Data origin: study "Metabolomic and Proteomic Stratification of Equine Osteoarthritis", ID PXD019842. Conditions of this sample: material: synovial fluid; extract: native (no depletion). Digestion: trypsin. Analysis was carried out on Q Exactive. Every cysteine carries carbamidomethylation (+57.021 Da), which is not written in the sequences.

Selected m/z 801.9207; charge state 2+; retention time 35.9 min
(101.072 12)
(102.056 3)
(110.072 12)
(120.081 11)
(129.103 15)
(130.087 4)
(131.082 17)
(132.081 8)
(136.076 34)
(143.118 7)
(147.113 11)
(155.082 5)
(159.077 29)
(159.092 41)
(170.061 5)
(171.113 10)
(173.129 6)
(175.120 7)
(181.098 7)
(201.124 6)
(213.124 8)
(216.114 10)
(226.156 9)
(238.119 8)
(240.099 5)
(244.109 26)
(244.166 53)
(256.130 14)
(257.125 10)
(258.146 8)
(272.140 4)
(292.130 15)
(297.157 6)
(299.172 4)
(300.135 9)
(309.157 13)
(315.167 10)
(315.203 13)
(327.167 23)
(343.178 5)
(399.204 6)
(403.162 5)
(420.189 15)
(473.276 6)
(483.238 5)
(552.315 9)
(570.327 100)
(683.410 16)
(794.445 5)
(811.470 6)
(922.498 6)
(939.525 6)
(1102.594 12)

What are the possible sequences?
SSVGWFQQIPGTAPK
Match probability: 99%
Other contenders: none

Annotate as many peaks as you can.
[(570.327, "y6"), (244.166, "y2"), (159.092, "imm(W)"), (159.077, "internal-GT"), (244.109, "internal-GW"), (327.167, "internal-PGTA"), (131.082, "internal-GT-28"), (683.410, "y7"), (129.103, "y1-18"), (256.130, "b3-18"), (315.203, "y3"), (101.072, "imm(Q)"), (120.081, "imm(F)"), (147.113, "y1"), (216.114, "internal-GW-28"), (257.125, "internal-QQ"), (226.156, "y2-18"), (552.315, "y6-18"), (811.470, "y8"), (922.498, "y9-17"), (939.525, "y9"), (473.276, "y5"), (343.178, "internal-VGW"), (794.445, "y8-17"), (155.082, "internal-PG"), (130.087, "y1-17")]

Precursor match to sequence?
The mass error is +4.1 ppm, as the calculated m/z is 801.9174.

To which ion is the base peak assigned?
The peak at m/z 570.327 belongs to y6, i.e. the last 6 residues (PGTAPK), charge 1+.

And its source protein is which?
Immmunoglobulin lambda light chain variable region (IGL, A0A0A1E6F3), residues 52 to 66.